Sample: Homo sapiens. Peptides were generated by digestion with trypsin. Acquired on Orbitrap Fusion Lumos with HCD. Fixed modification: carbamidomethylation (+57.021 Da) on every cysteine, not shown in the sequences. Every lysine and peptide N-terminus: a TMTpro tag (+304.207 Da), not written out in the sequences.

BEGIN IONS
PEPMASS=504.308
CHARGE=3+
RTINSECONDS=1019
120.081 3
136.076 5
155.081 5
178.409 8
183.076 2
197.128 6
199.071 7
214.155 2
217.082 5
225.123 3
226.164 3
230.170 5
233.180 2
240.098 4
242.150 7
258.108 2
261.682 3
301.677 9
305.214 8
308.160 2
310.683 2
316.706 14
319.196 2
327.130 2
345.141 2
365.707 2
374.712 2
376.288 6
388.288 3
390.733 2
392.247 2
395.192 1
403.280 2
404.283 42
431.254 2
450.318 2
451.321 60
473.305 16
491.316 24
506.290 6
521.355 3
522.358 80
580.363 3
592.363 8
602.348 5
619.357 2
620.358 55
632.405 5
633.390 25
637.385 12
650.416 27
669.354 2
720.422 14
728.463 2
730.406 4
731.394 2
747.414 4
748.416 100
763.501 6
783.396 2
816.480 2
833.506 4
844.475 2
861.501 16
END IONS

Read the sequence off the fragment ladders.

The precursor ion (m/z 504.308, charge 3+) has a neutral mass of 1509.902 Da.

Starting from water plus a proton (19.018), the y series reads from the C-terminus:
y1 451.321: +432.303 = K(+304.21)
y2 522.358: +71.037 = A
y3 650.416: +128.058 = Q
y4 763.501: +113.085 = L/I
Beyond the last y ion, up to the whole peptide (MH+): 747.41 = an unread stretch

The b-ion series, read from the N-terminus, with a start of 1.007 (one proton):
b1 404.283: +403.276 = V with the terminal +304.21
b2 491.316: +87.033 = S
b3 620.358: +129.042 = E
b4 748.416: +128.058 = Q
b5 861.501: +113.085 = L/I
Spacing between the final b ion and MH+ minus water: 631.40 = an unread stretch

The matching peptide is VSEQLQAK; 1509.901 Da is its calculated mass. The masses do not tell L from I, so that choice is not read from the ladders.

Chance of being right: 99%
Assignments: 748.416 -> b(4), 522.358 -> y(2), 451.321 -> y(1), 620.358 -> b(3), 404.283 -> b(1), 650.416 -> y(3), 633.390 -> y(3)-NH3, 491.316 -> b(2), 473.305 -> b(2)-H2O, 861.501 -> b(5), 720.422 -> a(4), 305.214 -> whole tag, 592.363 -> a(3), 242.150 -> int QL, 199.071 -> int SE-H2O, 376.288 -> a(1), 763.501 -> y(4), 217.082 -> int SE, 602.348 -> b(3)-H2O, 632.405 -> y(3)-H2O, 833.506 -> a(5), 240.098 -> int EQ-H2O, 730.406 -> b(4)-H2O, 226.164 -> y(1)++, 261.682 -> y(2)++, 345.141 -> int SEQ, 327.130 -> int SEQ-H2O, 844.475 -> b(5)-NH3, 258.108 -> int EQ, 214.155 -> int QL-CO, 731.394 -> b(4)-NH3